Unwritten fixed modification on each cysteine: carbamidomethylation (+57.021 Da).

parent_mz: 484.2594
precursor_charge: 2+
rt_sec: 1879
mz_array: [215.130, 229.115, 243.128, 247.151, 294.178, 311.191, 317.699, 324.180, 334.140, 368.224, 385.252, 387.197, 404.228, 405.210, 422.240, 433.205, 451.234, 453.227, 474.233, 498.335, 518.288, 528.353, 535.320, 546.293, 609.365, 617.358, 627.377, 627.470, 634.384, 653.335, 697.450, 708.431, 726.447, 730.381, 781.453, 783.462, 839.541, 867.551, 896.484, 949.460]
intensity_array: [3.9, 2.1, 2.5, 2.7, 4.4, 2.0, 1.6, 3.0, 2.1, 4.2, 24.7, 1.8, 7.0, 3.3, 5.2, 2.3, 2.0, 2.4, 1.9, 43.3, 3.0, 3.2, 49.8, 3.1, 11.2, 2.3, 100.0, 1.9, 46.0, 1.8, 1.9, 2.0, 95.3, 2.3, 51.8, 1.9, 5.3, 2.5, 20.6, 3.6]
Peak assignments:
ion	m/z
y2+	294.18
y3+	422.24
y4+	535.32
y5+	634.38
y5++	317.70
y6+	781.45
y7+	896.48
b3+	334.14
b4+	433.21
b5+	546.29
y3-H2O+	404.23
y3-NH3+	405.21
y4-NH3+	518.29
y5-NH3+	617.36
Call: ADFVLQFK, probability 99%
Modifications: none; Molecular formula: C47H70N10O12; Calculated mass: 966.5175 Da; Error: -13.7 ppm; Share of listed intensity explained: 38%; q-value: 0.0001; Source protein: MIF4G domain-containing protein (PDIGIT_LOCUS13472, A0A9W4XYS2); Protein positions: 524-531; Species: Periconia digitata; Order not fixed by the main ion series: F7-K8
Likely interfering peptide: ELVELPLR [z=2] - y3+ 385.25, y4+ 498.34, y5+ 627.38, y6+ 726.45

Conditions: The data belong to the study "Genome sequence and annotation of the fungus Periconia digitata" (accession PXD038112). Organism of origin: Periconia digitata. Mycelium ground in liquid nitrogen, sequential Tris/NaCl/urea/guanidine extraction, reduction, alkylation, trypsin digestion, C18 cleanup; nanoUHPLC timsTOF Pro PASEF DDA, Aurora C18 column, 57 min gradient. Sample conditions: strain: Y3 (CNCM I-4278); material: mycelium. The digest was prepared with trypsin. The data come from timsTOF Pro.